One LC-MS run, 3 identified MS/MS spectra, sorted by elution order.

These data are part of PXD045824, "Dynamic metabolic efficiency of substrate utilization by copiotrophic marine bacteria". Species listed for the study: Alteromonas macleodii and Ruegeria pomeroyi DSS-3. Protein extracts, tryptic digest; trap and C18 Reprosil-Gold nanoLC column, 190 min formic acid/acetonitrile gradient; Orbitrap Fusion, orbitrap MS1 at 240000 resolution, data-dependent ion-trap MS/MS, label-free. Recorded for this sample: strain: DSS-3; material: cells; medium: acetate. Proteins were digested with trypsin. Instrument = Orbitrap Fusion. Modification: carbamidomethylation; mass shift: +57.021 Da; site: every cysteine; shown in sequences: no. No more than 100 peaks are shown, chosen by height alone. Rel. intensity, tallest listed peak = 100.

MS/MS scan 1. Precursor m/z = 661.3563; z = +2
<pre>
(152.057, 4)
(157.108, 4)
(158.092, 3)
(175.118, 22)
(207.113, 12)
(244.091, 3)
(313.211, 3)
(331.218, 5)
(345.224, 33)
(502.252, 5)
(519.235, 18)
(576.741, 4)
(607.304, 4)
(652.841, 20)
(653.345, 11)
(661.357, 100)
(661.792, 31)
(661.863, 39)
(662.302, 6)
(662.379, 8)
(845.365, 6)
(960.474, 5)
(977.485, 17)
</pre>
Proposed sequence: RNHAQLAADGIR (very likely)
Calculated mass: 1320.7011 Da; Intensity explained: 72%; Backbone bonds with an ion: 3 of 11
Ion assignments:
175.118	y1
345.224	y3
607.304	b5
977.485	b9
157.108	y1-H2O
158.092	y1-NH3
960.474	b9-NH3
652.841	precursor-NH3(2+)
661.357	precursor(2+)
244.091	internal-ADG
653.345	precursor-NH3(2+) 13C
661.863	precursor(2+) 13C

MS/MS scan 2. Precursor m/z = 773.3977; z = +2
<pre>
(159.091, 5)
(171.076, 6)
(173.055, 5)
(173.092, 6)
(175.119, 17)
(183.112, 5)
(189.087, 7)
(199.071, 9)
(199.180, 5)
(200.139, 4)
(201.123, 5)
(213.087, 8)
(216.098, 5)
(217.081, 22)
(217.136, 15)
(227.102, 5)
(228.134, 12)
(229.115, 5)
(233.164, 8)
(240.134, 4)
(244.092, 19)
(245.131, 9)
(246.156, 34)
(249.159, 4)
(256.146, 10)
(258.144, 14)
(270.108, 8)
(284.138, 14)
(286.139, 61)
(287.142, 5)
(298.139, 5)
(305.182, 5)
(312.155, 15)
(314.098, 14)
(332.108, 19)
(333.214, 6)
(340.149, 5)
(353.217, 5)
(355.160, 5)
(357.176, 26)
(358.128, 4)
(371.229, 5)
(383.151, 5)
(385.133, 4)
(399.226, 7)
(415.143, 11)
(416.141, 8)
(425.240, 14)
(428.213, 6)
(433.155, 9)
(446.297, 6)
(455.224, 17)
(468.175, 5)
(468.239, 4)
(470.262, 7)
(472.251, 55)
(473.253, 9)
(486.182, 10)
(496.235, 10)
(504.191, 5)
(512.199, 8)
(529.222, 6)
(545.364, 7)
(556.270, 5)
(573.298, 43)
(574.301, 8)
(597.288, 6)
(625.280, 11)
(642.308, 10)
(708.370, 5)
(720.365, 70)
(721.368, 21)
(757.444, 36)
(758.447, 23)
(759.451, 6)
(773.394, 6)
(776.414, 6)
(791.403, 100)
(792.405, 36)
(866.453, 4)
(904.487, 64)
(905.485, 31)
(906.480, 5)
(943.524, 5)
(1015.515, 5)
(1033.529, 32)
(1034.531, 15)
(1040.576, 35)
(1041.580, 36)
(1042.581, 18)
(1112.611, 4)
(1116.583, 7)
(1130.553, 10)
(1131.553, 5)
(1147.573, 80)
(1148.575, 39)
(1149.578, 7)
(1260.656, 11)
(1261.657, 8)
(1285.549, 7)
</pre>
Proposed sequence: GDIINELAFTPEAR (near certain)
Calculated mass: 1544.7835 Da; Intensity explained: 64%; Backbone bonds with an ion: 11 of 13
Ion assignments:
175.119	y1
246.156	y2
472.251	y4
573.298	y5
720.365	y6
791.403	y7
904.487	y8
1033.529	y9
1147.573	y10
1260.656	y11
173.055	b2
286.139	b3
399.226	b4
642.308	b6
455.224	y4-NH3
556.270	y5-NH3
1015.515	y9-H2O
1130.553	y10-NH3
496.235	b5-NH3
625.280	b6-NH3
258.144	a3
371.229	a4
773.394	precursor(2+)
200.139	internal-IN-CO
216.098	internal-NE-CO
227.102	internal-PE
228.134	internal-IN
244.092	internal-NE
298.139	internal-PEA
357.176	internal-INE
428.213	internal-NELA
470.262	internal-IINE
287.142	b3 13C
473.253	y4 13C
574.301	y5 13C
721.368	y6 13C
792.405	y7 13C
905.485	y8 13C
1034.531	y9 13C
1131.553	y10-NH3 13C
1148.575	y10 13C
1149.578	y10 13C2
1261.657	y11 13C

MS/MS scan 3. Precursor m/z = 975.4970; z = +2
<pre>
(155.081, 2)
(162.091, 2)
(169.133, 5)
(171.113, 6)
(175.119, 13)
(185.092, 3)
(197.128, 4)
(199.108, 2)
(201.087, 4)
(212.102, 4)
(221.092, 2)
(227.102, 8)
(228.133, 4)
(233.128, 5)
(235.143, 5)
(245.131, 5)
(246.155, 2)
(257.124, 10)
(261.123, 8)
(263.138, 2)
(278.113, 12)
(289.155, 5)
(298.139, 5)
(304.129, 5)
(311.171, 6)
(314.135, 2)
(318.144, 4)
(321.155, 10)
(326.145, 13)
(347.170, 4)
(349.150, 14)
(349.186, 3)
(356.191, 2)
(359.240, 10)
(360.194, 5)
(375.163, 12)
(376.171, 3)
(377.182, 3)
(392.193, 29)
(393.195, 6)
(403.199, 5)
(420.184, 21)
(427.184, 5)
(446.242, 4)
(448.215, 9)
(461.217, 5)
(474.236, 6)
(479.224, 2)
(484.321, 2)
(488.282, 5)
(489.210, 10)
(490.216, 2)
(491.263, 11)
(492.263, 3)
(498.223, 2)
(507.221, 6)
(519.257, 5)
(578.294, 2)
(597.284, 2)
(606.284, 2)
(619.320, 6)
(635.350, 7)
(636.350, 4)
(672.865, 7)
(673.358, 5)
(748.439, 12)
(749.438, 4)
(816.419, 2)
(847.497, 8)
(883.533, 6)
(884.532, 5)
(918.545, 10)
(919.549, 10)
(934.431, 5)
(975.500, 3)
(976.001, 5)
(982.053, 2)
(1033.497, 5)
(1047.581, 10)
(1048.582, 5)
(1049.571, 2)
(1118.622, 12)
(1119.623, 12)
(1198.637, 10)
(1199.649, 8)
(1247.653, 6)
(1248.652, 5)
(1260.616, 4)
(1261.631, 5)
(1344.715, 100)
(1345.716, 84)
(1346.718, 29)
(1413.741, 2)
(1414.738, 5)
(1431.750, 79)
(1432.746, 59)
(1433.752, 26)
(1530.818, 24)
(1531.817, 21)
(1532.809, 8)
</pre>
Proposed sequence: AAGGYVSPEAEAVLFEALR (near certain)
Calculated mass: 1948.9894 Da; Intensity explained: 77%; Backbone bonds with an ion: 14 of 18
Ion assignments:
175.119	y1
359.240	y3
488.282	y4
635.350	y5
748.439	y6
847.497	y7
918.545	y8
1047.581	y9
1118.622	y10
1247.653	y11
1344.715	y12
672.865	y12(2+)
1431.750	y13
1530.818	y14
257.124	b4
420.184	b5
519.257	b6
606.284	b7
1413.741	y13-H2O
1414.738	y13-NH3
392.193	a5
491.263	a6
578.294	a7
975.500	precursor(2+)
171.113	internal-AV
185.092	internal-SP
199.108	internal-PE-CO
201.087	internal-EA
221.092	internal-GY
227.102	internal-PE
235.143	internal-YV-CO
263.138	internal-YV
278.113	internal-GGY
298.139	internal-PEA
314.135	internal-SPE
349.150	internal-AGGY
377.182	internal-GGYV
427.184	internal-PEAE
498.223	internal-PEAEA
597.284	internal-PEAEAV
393.195	a5 13C
492.263	a6 13C
636.350	y5 13C
749.438	y6 13C
919.549	y8 13C
976.001	precursor(2+) 13C
1048.582	y9 13C
1119.623	y10 13C
1248.652	y11 13C
1345.716	y12 13C
1346.718	y12 13C2
1432.746	y13 13C
1433.752	y13 13C2
1531.817	y14 13C
1532.809	y14 13C2